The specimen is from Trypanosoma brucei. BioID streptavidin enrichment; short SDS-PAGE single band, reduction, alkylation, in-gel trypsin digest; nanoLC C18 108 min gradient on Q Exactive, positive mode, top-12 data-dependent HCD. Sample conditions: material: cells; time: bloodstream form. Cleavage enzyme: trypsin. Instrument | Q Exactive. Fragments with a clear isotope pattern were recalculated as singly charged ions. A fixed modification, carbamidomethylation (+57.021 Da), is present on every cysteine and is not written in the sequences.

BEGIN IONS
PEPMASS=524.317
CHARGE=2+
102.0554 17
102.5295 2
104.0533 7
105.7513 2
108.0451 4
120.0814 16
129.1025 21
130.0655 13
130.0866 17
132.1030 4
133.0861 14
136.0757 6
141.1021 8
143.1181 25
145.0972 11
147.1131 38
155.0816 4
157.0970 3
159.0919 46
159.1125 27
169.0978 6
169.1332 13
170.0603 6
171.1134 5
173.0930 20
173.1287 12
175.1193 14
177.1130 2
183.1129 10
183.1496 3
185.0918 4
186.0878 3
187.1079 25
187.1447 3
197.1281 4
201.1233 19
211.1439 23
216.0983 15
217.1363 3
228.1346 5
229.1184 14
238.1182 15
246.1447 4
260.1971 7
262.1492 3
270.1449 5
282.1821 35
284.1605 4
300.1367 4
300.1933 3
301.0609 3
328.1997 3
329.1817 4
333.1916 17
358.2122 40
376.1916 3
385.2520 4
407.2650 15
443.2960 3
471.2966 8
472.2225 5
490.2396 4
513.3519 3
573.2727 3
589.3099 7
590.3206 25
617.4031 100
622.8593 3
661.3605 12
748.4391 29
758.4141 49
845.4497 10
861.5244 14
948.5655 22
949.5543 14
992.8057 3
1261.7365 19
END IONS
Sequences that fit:
* VSLMPLFIK - 99%
PTMs: none
Elemental formula: C51H86N10O11S
Calculated monoisotopic mass: 1046.6198 Da
Protein: Dihydrolipoamide acetyltransferase component of pyruvate dehydrogenase complex (Tb05.45E22.630, Q57Z16)
Residues: 261-269
Organism: Trypanosoma brucei
Order not fixed by the main ion series: P5-L6
Matched peaks:
immonium M 104.0533
immonium F 120.0814
y1-H2O 129.1025
y1-NH3 130.0866
y1 147.1131
a2 159.1125
b2-H2O 169.0978
b2 187.1079
y2 260.1971
b3-H2O 282.1821
b3 300.1933
internal-PLF 358.2122
y3 407.2650
internal-PLFI 471.2966
y5 617.4031
y6 748.4391
y7 861.5244
y8 948.5655